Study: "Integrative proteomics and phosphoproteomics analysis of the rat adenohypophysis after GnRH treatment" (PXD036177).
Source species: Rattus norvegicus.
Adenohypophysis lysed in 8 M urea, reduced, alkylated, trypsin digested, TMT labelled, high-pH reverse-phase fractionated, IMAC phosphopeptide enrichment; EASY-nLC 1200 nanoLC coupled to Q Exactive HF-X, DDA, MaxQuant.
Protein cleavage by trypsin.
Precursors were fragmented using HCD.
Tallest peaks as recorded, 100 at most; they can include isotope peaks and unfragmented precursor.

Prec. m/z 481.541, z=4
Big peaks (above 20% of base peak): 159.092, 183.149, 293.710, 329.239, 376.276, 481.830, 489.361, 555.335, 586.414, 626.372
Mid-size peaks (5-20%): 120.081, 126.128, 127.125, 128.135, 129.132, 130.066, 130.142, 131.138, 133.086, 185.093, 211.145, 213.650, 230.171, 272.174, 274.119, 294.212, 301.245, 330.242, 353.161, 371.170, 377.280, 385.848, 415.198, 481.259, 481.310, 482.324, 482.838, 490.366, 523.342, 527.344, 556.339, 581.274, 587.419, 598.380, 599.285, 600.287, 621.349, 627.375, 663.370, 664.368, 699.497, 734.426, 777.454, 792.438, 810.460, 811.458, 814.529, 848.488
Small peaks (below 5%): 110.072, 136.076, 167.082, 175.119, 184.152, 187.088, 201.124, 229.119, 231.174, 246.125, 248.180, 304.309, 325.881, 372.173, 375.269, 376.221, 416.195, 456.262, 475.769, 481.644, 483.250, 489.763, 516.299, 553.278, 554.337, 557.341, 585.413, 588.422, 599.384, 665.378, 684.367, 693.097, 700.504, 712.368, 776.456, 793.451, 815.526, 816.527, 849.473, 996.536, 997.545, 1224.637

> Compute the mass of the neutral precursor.
Neutral mass = 4 × (m/z − 1.00728) = 1922.135 Da.

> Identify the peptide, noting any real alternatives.
  [+229.1629]-VPEAPSWLDLPIK[+229.1629], probability 99%

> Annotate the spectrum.
126.128: reporter, 127.125: reporter, 128.135: reporter, 129.132: reporter, 130.142: reporter, 131.138: reporter, 159.092: immonium W, 167.082: internal PS-H2O, 183.149: internal LP-CO, 184.152: internal LP-CO isotope, 185.093: internal PS, 201.124: internal LD-CO, 211.145: internal LP, 229.119: internal LD, 230.171: intact tag, 231.174: intact tag isotope, 246.125: internal SW-CO, 274.119: internal SW, 293.710: y(3)++, 294.212: y(3)++ isotope, 301.245: a(1), 329.239: b(1), 330.242: b(1) isotope, 353.161: internal PSW-H2O, 371.170: internal PSW, 372.173: internal PSW isotope, 376.276: y(1), 377.280: y(1) isotope, 415.198: internal WLD, 489.361: y(2), 490.366: y(2) isotope, 527.344: a(3), 555.335: b(3), 556.339: b(3) isotope, 557.341: b(3) 2nd isotope, 586.414: y(3), 587.419: y(3) isotope, 588.422: y(3) 2nd isotope, 598.380: a(4), 599.285: internal PSWLD, 599.384: a(4) isotope, 600.287: internal PSWLD isotope, 626.372: b(4), 627.375: b(4) isotope, 699.497: y(4), 700.504: y(4) isotope, 712.368: internal PSWLDL, 810.460: b(6), 811.458: b(6) isotope, 814.529: y(5), 815.526: y(5) isotope, 816.527: y(5) 2nd isotope, 996.536: b(7), 997.545: b(7) isotope